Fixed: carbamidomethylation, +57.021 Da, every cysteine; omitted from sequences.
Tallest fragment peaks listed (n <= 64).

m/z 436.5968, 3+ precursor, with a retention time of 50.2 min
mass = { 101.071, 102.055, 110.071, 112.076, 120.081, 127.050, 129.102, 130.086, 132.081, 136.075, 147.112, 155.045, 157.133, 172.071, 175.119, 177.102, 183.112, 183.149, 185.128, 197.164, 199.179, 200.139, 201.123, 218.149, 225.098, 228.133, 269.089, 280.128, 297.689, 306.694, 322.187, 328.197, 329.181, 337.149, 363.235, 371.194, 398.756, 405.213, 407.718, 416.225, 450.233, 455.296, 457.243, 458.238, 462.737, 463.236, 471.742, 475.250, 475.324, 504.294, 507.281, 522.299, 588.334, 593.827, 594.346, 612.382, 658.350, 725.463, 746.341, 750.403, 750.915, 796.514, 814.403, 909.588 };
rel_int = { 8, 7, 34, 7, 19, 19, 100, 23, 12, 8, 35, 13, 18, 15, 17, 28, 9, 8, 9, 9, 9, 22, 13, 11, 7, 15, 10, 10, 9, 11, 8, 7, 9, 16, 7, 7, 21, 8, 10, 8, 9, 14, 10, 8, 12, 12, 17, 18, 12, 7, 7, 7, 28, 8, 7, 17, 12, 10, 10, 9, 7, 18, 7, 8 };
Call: GNNLLALHSLKK, probability 0.99
Calculated monoisotopic mass: 1306.7721 Da | Precursor mass error: -2.7 ppm | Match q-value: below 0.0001 | Source protein: site-specific DNA-methyltransferase (adenine-specific) (HCBAA847_2191, A0AAI8MQA0) | Position in protein: 168-179 | Protein's organism: Helicobacter cinaedi | Precursor neutral mass: 1306.769 Da
Assignments: imm H (110.071) | y1-H2O (129.102) | y1-NH3 (130.086) | y1 (147.112) | b2-NH3 (155.045) | b2 (172.071) | b3-NH3 (269.089) | y5-H2O 2+ (297.689) | y5 2+ (306.694) | int(ALH) (322.187) | y6 2+ (363.235) | y7 2+ (398.756) | y8 2+ (455.296) | y4 (475.324) | y5 (612.382) | y6 (725.463) | y8 (909.588)

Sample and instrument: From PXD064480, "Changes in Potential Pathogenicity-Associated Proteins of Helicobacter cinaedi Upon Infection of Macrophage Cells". The sample analysed here came from Helicobacter cinaedi CCUG 18818 = ATCC BAA-847. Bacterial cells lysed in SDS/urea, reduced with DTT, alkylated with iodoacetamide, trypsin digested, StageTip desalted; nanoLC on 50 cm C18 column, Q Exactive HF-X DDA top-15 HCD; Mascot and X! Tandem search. Conditions of this sample: strain: ATCC BAA-847. Digestion protease: trypsin.